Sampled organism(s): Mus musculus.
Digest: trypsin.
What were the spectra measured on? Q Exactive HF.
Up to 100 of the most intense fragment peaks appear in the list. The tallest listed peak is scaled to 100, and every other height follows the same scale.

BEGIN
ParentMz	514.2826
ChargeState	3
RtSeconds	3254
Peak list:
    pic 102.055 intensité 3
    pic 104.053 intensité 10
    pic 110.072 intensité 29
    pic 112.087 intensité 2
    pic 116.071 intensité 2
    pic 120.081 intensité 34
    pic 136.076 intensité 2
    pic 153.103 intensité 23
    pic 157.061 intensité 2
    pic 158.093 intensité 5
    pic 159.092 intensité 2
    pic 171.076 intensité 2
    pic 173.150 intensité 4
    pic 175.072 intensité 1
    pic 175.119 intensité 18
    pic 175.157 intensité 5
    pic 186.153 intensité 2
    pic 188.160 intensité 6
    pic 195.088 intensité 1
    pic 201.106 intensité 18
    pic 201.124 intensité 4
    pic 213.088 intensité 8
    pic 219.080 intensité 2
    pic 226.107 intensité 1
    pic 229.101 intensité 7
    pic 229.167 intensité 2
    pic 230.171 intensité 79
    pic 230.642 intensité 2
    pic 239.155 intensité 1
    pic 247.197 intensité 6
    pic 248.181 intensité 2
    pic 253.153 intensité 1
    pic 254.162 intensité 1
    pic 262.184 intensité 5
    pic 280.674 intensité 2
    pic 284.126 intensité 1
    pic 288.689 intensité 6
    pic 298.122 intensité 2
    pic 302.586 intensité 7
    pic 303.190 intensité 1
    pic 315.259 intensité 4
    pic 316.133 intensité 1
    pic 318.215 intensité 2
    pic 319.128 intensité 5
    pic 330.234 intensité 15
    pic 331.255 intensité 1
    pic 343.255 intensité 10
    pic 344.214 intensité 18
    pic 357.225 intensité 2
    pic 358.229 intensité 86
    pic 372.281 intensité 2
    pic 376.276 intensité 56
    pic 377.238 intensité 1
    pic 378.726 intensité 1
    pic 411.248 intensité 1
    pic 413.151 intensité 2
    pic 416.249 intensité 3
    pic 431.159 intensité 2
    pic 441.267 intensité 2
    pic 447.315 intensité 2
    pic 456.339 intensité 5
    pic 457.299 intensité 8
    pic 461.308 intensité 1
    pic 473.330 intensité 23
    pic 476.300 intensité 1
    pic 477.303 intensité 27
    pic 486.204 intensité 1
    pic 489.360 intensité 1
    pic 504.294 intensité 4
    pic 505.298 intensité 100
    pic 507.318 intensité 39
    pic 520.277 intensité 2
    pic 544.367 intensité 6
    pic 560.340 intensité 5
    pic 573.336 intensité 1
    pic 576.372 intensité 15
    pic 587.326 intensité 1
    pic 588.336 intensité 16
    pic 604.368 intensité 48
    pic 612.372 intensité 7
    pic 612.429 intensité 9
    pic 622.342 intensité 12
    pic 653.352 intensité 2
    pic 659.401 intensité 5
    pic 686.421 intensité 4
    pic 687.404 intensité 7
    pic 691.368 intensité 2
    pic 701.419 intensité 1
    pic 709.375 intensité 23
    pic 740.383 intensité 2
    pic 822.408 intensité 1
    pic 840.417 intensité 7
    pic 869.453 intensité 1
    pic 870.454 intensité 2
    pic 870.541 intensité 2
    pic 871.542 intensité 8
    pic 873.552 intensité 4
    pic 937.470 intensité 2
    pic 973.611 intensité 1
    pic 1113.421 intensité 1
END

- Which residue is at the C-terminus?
  K, lysine.

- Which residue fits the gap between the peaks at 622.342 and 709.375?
  The two peaks differ by 87.033; this matches serine (S), residue mass 87.032.

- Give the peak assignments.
  505.298 [b2]; 358.229 [b1]; 230.171 [intact tag]; 376.276 [y1]; 604.368 [b3]; 507.318 [y2]; 120.081 [imm F]; 477.303 [a2]; 709.375 [y4]; 201.106 [int(PM-CO)]; 576.372 [a3]; 330.234 [a1]; 622.342 [y3]; 104.053 [imm M]; 229.101 [int(PM)]; 840.417 [y5]; 219.080 [int(MS)]; 691.368 [y4-H2O]; 937.470 [y6]; 431.159 [int(PMSD)]; 298.122 [int(PMS-H2O)]; 316.133 [int(PMS)]; 822.408 [y5-H2O]; 254.162 [y2^2]; 701.419 [b4]

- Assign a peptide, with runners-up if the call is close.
  [TMT6plex]-QFVPMSDMK[TMT6plex] - very strong, 99%

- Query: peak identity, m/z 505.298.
  The peak at m/z 505.298 comes from b2, that is, the first 2 residues (QF), charge 1+.

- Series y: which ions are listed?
  y1, y2, y3, y4, y5 and y6.